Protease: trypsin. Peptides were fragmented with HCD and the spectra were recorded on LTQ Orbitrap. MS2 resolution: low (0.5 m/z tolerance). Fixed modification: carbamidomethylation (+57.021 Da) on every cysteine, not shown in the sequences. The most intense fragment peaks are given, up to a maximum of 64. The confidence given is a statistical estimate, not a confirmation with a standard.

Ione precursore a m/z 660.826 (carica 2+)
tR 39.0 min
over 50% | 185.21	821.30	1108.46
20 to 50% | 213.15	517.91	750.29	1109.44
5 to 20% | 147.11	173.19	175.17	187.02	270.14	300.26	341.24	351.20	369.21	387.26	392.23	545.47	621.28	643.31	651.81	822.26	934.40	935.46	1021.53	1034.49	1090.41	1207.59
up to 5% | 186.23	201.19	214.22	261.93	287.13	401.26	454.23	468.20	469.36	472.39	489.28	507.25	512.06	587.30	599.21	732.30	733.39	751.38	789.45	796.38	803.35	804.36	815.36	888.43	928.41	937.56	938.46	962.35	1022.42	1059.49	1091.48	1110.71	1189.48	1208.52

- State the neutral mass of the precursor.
  1319.637 Da. Working: subtract the proton mass 1.00728 from the m/z, then multiply by 2.

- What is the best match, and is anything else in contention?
  IVSSIAENDNMK
Confidence in the match: high, 99%

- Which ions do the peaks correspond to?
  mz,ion
1108.46,y10
185.21,a2
821.30,y7
1109.44,y10 isotope
213.15,b2
750.29,y6
934.40,y8
1021.53,y9
822.26,y7 isotope
369.21,b4-H2O
621.28,y5
1090.41,y10-H2O
1207.59,y11
300.26,b3
392.23,y3
147.11,y1
651.81,prec-H2O++
387.26,b4
935.46,y8 isotope
751.38,y6 isotope
472.39,a5
804.36,y7-NH3
1022.42,y9 isotope
1208.52,y11 isotope
507.25,y4
732.30,y6-H2O
489.28,y4-H2O
803.35,y7-H2O
1189.48,y11-H2O
796.38,b8-H2O